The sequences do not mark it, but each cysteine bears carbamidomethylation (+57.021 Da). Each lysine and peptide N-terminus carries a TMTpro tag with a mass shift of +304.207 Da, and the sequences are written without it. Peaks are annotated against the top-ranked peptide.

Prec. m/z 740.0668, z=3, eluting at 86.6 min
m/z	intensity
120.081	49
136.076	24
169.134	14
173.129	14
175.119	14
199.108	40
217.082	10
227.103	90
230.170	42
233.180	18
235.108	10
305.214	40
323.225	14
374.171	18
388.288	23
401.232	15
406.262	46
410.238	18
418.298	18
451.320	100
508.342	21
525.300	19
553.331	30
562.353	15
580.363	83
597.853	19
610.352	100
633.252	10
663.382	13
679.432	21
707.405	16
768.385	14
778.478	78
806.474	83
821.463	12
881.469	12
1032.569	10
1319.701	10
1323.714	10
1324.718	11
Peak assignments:
Imm-F: 120.08
int. PE-28: 199.11
int. DT: 217.08
int. PE: 227.10
int. FS: 235.11
cleaved tag: 305.21
int. PEF: 374.17
b1: 406.26
y1: 451.32
b2: 553.33
y2-18: 562.35
y2: 580.36
b3: 610.35
int. PEFSGD: 633.25
y3: 679.43
b4: 707.41
a5: 778.48
b5: 806.47
b7: 1032.57
Putative peptide: TFGPVPEFSGDTVEK - 99%
Modified residues: only the fixed ones; Calculated mass: 2217.1814 Da; Matched intensity: 70%; Bond coverage: 9 of 14; From protein: Lambda-crystallin homolog (Cryl1, Q811X6); Protein positions: 265-279; Measured neutral mass: 2217.179 Da; Order not shown by the fragments: P6-E7, F8-T12

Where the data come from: Origin (species): Rattus norvegicus. Sample conditions: strain: Wistar (RjHan:WI), male; material: liver; fraction: 2. enzyme=trypsin. Acquisition details: instrument Q Exactive HF, fragmentation HCD.